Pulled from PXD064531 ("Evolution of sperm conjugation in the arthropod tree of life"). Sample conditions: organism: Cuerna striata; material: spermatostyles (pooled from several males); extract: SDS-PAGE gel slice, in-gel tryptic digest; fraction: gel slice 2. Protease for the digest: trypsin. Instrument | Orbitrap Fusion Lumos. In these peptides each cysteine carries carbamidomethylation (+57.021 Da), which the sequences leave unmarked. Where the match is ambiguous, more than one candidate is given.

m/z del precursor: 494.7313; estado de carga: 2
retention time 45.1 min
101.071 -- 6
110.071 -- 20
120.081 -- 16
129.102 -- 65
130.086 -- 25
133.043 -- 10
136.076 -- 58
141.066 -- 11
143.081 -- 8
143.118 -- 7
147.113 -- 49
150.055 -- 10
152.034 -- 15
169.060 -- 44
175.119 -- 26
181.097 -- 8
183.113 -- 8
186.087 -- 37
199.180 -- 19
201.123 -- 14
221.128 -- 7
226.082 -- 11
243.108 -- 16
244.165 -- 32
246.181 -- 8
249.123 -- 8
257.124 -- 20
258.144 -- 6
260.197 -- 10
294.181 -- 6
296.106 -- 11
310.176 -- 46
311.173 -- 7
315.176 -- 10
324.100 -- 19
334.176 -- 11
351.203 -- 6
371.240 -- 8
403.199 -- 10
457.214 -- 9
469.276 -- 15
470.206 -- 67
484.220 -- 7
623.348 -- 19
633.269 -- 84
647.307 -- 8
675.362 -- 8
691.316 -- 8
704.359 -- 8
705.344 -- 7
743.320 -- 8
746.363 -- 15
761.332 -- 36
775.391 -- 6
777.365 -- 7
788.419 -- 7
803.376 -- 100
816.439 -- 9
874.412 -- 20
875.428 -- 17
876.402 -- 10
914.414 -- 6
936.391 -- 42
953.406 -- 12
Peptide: GQGLYCYK
P(correct): 99%
Modified residues: only the fixed ones | Formula: C44H65N11O13S | Share of listed intensity explained: 53% | Bonds covered: 6 of 7 | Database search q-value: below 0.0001 | Precursor neutral mass: 987.448 Da | Residues the ladder does not order: G1-Q2
What each peak is: 147.113 y1 | 310.176 y2 | 470.206 y3 | 633.269 y4 | 803.376 y6 | 186.087 b2 | 243.108 b3 | 129.102 y1-18 | 130.086 y1-17 | 914.414 y7-17 | 169.060 b2-17 | 226.082 b3-17 | 296.106 int(YC-28) | 324.100 int(YC) | 334.176 int(GLY) | 101.071 Imm-Q | 133.043 Imm-C(cam) | 136.076 Imm-Y